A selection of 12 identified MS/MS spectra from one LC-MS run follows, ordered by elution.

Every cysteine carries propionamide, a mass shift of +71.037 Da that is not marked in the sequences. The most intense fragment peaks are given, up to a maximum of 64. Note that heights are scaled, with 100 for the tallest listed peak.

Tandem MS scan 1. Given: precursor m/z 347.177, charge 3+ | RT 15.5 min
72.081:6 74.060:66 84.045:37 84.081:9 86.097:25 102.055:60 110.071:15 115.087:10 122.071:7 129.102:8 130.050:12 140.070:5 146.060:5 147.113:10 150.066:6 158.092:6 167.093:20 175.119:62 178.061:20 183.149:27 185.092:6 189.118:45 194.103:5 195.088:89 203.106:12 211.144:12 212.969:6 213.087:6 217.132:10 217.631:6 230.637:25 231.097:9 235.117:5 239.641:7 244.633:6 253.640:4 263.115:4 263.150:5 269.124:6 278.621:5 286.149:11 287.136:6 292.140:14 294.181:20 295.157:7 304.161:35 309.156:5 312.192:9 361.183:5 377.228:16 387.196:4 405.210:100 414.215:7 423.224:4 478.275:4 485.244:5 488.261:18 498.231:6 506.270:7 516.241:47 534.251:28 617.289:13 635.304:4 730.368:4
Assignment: GHPLTETER [very high, 99%]
Peak identities: 74.060 (imm. T); 84.045 (imm. E-H2O); 86.097 (imm. L/I); 102.055 (imm. E); 110.071 (imm. H); 158.092 (y1-NH3); 167.093 (a2); 175.119 (y1); 183.149 (int(PL-CO)); 194.103 (y3-H2O^2); 195.088 (b2); 203.106 (y3^2); 211.144 (int(PL)); 213.087 (int(TE-H2O)); 231.097 (int(TE)); 235.117 (int(HP)); 244.633 (b5-H2O^2); 253.640 (b5^2); 286.149 (y2-H2O); 287.136 (y2-NH3); 292.140 (b3); 294.181 (int(PLT-H2O)); 304.161 (y2); 309.156 (b6-H2O^2); 312.192 (int(PLT)); 387.196 (y3-H2O); 405.210 (y3); 414.215 (y7-H2O^2); 423.224 (y7^2); 478.275 (a5); 488.261 (b5-H2O); 506.270 (b5); 516.241 (y4-H2O); 534.251 (y4); 617.289 (y5-H2O); 635.304 (b6); 730.368 (y6-H2O)

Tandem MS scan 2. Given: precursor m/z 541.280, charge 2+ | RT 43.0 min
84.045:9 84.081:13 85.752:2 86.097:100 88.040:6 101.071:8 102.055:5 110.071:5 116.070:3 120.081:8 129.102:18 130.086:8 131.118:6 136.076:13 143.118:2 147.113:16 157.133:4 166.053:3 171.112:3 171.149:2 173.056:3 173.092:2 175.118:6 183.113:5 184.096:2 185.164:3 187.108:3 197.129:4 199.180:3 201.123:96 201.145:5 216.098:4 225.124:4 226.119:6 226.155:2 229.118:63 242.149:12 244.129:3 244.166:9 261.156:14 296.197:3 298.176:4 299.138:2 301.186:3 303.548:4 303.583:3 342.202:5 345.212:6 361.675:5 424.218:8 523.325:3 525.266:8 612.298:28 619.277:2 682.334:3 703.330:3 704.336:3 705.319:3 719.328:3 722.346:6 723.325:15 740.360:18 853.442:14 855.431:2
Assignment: DLLQSTYNK [very high, 99%]
Peak identities: 84.045 (imm. Q-NH3); 84.081 (imm. K-NH3); 86.097 (imm. L/I); 88.040 (a1); 101.071 (imm. Q); 129.102 (y1-H2O); 130.086 (y1-NH3); 136.076 (imm. Y); 147.113 (y1); 201.123 (a2); 216.098 (int(QS)); 229.118 (b2); 242.149 (int(LQ)); 244.129 (y2-NH3); 261.156 (y2); 342.202 (b3); 361.675 (y6-H2O^2); 424.218 (y3); 525.266 (y4); 612.298 (y5); 722.346 (y6-H2O); 723.325 (y6-NH3); 740.360 (y6); 853.442 (y7)

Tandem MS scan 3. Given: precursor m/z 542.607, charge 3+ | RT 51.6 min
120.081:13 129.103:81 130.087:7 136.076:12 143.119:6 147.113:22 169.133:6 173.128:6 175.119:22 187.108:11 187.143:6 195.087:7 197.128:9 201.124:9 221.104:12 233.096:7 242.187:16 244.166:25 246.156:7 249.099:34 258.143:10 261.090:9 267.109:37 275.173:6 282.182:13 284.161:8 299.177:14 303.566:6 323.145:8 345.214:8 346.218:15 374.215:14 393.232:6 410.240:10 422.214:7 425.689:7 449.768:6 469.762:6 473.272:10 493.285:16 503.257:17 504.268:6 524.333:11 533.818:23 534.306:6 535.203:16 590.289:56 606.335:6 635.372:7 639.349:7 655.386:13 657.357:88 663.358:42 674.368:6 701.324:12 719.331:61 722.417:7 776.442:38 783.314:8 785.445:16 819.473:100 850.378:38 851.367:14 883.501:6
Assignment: GHQVALGLMESEQAR [very high, 99%]
Peak identities: 175.119 (y1); 195.087 (b2); 246.156 (y2); 323.145 (b3); 374.215 (y3); 422.214 (b4); 425.689 (y7^2); 503.257 (y4); 590.289 (y5); 606.335 (b6); 663.358 (b7); 701.324 (y6-H2O); 719.331 (y6); 776.442 (b8); 850.378 (y7)

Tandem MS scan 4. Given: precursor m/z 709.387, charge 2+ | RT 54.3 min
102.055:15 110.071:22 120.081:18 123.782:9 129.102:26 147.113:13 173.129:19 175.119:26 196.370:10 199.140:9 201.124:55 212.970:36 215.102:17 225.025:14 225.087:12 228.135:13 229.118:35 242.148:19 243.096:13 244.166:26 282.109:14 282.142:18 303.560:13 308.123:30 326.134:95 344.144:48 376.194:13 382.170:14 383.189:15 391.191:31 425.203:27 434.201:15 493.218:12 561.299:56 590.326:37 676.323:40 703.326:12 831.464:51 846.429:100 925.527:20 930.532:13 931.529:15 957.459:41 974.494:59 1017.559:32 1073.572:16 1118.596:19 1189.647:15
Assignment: EVATSVQLTLNSR [very high, 99%]
Peak identities: 102.055 (a1); 175.119 (y1); 201.124 (a2); 229.118 (b2); 282.142 (b3-H2O); 376.194 (y3); 383.189 (b4-H2O); 590.326 (y5); 831.464 (y7); 930.532 (y8); 931.529 (y8 13C); 1017.559 (y9); 1118.596 (y10); 1189.647 (y11)

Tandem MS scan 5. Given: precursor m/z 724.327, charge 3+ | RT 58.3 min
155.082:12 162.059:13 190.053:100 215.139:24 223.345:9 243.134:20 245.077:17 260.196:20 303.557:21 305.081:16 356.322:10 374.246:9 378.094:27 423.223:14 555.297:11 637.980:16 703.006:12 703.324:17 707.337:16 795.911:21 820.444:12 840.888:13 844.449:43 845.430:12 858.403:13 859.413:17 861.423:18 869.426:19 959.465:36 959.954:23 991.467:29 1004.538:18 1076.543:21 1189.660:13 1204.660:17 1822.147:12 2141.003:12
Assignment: (ac)-M(ox)DEM(ox)ATTQISKDELDELK [high, 90%]
Peak identities: 162.059 (a1); 190.053 (b1); 260.196 (y2); 305.081 (b2); 795.911 (y14^2); 861.423 (y7); 869.426 (y15^2); 959.465 (y17-CH4SO^2); 991.467 (y17^2); 1076.543 (y9)

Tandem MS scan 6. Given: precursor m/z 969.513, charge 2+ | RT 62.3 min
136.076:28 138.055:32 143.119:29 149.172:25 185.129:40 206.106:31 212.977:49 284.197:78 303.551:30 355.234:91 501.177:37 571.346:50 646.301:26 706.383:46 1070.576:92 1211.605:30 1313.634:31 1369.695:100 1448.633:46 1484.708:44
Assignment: LAVAVDPSDPQAVQASIEK [high, 90%]
Peak identities: 185.129 (b2); 284.197 (b3); 355.234 (b4); 1070.576 (y10); 1369.695 (y13); 1484.708 (y14)

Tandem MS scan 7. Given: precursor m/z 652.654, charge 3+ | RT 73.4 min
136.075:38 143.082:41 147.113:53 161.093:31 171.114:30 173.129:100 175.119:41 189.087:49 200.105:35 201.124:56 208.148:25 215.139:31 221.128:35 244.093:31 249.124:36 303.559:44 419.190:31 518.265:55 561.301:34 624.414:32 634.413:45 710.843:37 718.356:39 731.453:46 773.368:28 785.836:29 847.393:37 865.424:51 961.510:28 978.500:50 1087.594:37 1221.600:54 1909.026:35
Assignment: STFTVAQNELFEAHYAK [very high, 99%]
Peak identities: 136.075 (imm. Y); 147.113 (y1); 161.093 (a2); 171.114 (int(VA)); 189.087 (b2); 200.105 (int(AQ)); 201.124 (y2-NH3); 221.128 (int(TF-CO)); 244.093 (int(NE)); 249.124 (int(TF)); 419.190 (b4-H2O); 518.265 (y4); 710.843 (y12^2); 718.356 (y6); 847.393 (y7-H2O); 865.424 (y7); 978.500 (y8); 1221.600 (y10)

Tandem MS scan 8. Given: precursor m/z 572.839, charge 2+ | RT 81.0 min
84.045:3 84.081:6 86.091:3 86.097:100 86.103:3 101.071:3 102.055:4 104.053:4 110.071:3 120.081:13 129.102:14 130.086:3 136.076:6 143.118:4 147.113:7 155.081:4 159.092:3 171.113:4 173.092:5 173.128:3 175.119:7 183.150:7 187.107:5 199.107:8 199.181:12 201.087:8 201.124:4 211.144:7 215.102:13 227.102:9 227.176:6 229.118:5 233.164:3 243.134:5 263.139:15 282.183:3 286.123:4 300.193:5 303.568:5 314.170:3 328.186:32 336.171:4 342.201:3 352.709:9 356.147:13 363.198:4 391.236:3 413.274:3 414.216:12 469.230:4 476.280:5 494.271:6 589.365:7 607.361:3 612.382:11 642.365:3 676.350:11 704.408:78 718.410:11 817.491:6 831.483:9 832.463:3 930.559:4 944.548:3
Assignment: VDLLPLYVGR [very high, 99%]
Peak identities: 86.097 (imm. L/I); 136.076 (imm. Y); 175.119 (y1); 183.150 (int(LP-CO)); 187.107 (a2); 199.181 (int(LL-CO)); 201.124 (int(DL-CO)); 211.144 (int(LP)); 215.102 (b2); 227.176 (int(LL)); 229.118 (int(DL)); 263.139 (int(YV)); 300.193 (a3); 328.186 (b3); 342.201 (int(DLL)); 352.709 (y6^2); 494.271 (y4); 607.361 (y5); 704.408 (y6); 817.491 (y7)

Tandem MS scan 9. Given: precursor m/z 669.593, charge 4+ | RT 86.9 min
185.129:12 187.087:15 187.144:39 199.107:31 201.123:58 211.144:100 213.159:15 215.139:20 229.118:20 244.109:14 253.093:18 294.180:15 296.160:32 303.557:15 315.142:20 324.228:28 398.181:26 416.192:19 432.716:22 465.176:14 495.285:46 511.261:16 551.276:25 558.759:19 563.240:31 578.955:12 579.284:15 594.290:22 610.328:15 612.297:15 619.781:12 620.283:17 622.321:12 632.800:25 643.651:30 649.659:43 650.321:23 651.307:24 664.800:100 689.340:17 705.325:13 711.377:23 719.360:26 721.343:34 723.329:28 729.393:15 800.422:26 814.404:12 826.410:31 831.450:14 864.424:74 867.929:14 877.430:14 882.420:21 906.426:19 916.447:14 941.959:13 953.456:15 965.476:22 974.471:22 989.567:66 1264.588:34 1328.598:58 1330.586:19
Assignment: AGWTIVTPPTPIIPDDHPLWM(ox)SSK [high, 90%]
Peak identities: 296.160 (int(TPP)); 315.142 (b3); 324.228 (int(PII)); 398.181 (b4-H2O); 416.192 (b4); 432.716 (y7^2); 465.176 (int(PDDH)); 511.261 (b5-H2O); 551.276 (y14^3); 558.759 (y9^2); 610.328 (b6-H2O); 632.800 (y11-CH4SO^2); 649.659 (y17^3); 664.800 (y11^2); 689.340 (y12-CH4SO^2); 711.377 (b7-H2O); 721.343 (y12^2); 729.393 (b7); 826.410 (y14^2); 864.424 (y7); 867.929 (y15-H2O^2); 916.447 (y16-H2O^2); 965.476 (y17-NH3^2); 1264.588 (y11-CH4SO); 1328.598 (y11)

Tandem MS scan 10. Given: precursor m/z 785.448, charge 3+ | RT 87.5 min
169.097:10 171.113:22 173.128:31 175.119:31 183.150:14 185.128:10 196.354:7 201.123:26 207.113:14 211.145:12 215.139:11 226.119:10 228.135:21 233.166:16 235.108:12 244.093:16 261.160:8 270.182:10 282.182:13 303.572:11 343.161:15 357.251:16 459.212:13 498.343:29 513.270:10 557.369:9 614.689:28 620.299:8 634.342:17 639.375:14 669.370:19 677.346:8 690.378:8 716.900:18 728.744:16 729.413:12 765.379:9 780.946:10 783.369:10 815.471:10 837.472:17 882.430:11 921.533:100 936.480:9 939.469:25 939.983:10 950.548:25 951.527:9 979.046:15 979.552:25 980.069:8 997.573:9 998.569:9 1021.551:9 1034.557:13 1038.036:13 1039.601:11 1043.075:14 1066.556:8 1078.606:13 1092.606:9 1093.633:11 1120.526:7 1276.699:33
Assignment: AVVQDPALKPLALVYGEATSRR [high, 90%]
Peak identities: 171.113 (b2); 175.119 (y1); 270.182 (b3); 282.182 (int(PAL)); 343.161 (int(VQD)); 513.270 (b5); 716.900 (y13^2); 728.744 (y20^3); 780.946 (y14^2); 921.533 (y17^2); 939.469 (y8); 979.046 (y18^2); 979.552 (y18^2 13C); 1034.557 (y19-NH3^2); 1043.075 (y19^2); 1092.606 (y20^2)

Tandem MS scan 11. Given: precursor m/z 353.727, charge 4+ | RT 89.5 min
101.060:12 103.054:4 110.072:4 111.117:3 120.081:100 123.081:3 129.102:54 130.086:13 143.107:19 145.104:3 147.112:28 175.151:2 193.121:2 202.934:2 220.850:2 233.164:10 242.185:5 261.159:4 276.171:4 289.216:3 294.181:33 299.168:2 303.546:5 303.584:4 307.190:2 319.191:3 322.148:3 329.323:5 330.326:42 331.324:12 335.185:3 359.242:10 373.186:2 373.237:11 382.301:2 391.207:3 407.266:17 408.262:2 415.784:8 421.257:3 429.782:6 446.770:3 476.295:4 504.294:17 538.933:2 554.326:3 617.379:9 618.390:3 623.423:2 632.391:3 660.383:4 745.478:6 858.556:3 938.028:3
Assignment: LKPVHGLIFLFK [very high, 99%]
Peak identities: 110.072 (imm. H); 120.081 (imm. F); 129.102 (y1-H2O); 130.086 (y1-NH3); 147.112 (y1); 233.164 (int(IF-CO)); 242.185 (b2); 261.159 (int(IF)); 276.171 (y2-H2O); 294.181 (y2); 373.237 (b7^2); 391.207 (int(PVHG)); 407.266 (y3); 421.257 (int(HGLI)); 429.782 (b8^2); 504.294 (int(PVHGL)); 554.326 (y4); 617.379 (int(PVHGLI)); 632.391 (b6); 745.478 (b7); 858.556 (b8)

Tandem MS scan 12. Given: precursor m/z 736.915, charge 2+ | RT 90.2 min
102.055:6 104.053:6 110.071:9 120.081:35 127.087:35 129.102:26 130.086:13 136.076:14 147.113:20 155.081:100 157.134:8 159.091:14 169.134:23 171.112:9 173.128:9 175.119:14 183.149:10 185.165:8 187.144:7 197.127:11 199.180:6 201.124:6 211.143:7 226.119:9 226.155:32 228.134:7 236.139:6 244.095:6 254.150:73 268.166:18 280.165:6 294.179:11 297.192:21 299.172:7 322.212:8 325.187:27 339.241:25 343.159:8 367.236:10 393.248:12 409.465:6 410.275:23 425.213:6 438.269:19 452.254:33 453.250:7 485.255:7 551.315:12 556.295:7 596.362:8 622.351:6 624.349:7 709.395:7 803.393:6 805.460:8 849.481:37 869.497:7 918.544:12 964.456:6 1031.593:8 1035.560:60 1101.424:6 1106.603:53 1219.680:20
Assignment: GPVLAWINAVSAFK [very high, 99%]
Peak identities: 120.081 (imm. F); 127.087 (a2); 129.102 (y1-H2O); 130.086 (y1-NH3); 147.113 (y1); 155.081 (b2); 159.091 (imm. W); 169.134 (int(PV-CO)); 171.112 (int(AV)); 197.127 (int(PV)); 226.155 (a3); 228.134 (int(IN)); 236.139 (b3-H2O); 254.150 (b3); 294.179 (y2); 299.172 (int(INA)); 339.241 (a4); 367.236 (b4); 410.275 (a5); 438.269 (b5); 452.254 (y4); 551.315 (y5); 622.351 (y6); 624.349 (b6); 849.481 (y8); 1035.560 (y9); 1106.603 (y10); 1219.680 (y11)

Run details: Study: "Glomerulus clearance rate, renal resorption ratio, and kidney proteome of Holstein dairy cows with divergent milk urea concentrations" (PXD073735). Origin (species): Bos taurus. Recorded for this sample: strain: German Holstein; material: kidney cortex and medulla; medium: total mixed ration, 15% crude protein. The protease used was trypsin. Analysis was carried out on Q Exactive HF.